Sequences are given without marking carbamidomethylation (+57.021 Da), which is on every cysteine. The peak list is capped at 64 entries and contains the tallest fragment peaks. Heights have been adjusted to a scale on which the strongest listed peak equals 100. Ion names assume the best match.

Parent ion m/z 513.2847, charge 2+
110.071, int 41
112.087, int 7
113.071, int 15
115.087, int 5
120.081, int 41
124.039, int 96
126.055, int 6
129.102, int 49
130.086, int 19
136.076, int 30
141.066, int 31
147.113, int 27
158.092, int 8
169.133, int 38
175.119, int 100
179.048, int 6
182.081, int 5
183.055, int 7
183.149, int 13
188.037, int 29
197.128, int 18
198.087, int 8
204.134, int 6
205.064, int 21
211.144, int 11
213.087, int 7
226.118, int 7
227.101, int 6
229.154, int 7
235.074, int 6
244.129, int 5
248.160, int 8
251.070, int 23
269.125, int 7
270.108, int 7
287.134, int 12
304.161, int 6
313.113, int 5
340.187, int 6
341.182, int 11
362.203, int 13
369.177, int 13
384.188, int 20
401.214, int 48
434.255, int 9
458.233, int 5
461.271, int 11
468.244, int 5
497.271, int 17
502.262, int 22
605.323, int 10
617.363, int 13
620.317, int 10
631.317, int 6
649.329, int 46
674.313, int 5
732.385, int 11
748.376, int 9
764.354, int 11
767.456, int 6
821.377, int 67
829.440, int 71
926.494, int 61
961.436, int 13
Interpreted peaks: 147.11 y1 +K, 248.16 y2 +T, 362.20 y3 +N, 461.27 y4 +V, 617.36 y6 +GV, 732.39 y7 +D, 829.44 y8 +P, 926.49 y9 +P, 197.13 b2 +VP, 129.10 y1-18, 130.09 y1-17, 169.13 a2, 270.11 int. PDG, 369.18 int. PDGV, 468.24 int. PDGVV
Assignment: VPPDGVVNTK
Reliability: 99%
Other candidates: none
Modifications: none | Chemical formula: C45H76N12O15 | Theoretical neutral mass: 1024.5553 Da | Precursor mass error: -0.5 ppm | Matched intensity: 29% | Cleavages seen: 8 of 9 | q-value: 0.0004 | Order taken from the database: G5-V6

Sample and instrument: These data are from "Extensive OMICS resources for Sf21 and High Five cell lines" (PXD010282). Species in the dataset: Spodoptera frugiperda and Trichoplusia ni. Sample conditions: strain: Sf21; material: cells; extract: tryptic peptides, high pH reversed-phase prefractionated; method: MaxQuant Andromeda peak list, HCD FTMS. The proteins were cleaved with trypsin. These are deconvoluted peaks, so an ion of higher charge, the precursor included, can appear at its 1+ m/z.